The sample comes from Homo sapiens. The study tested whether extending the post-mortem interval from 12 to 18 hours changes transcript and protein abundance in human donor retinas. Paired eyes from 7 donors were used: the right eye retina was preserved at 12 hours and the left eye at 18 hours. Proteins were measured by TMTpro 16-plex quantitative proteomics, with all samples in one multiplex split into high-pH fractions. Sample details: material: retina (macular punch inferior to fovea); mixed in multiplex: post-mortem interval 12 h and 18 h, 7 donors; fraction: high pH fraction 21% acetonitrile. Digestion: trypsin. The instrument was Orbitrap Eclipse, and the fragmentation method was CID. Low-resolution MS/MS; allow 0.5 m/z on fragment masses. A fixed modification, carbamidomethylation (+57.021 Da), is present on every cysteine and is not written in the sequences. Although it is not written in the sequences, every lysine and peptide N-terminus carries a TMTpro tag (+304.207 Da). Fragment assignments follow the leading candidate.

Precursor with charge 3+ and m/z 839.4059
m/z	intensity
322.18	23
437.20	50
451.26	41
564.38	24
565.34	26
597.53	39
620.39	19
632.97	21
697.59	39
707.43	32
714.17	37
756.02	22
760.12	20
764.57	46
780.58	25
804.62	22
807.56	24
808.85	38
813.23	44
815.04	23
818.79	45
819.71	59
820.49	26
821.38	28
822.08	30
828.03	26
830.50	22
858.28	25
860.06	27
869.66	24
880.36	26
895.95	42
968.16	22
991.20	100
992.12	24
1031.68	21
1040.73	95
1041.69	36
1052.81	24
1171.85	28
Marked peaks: {"b16^2": 991.20, "b17^2": 1040.73, "y3": 437.20, "b5": 764.57, "b13^2": 818.79, "b11^2": 697.59, "b4": 707.43, "b19^2": 1171.85, "y7": 880.36, "b14^2": 869.66, "y2": 322.18, "b10^2": 632.97, "b17-H2O^2": 1031.68, "b3": 620.39}
Proposed sequence: AMLSGPGQFAENETNEVN[+0.9840]FR 65%; AMLSGPGQFAENETN[+0.9840]EVNFR 15%
The doubt is over which residue is modified.
Protein match: Elongin-C (ELOC, Q15369)
Position in protein: 44-63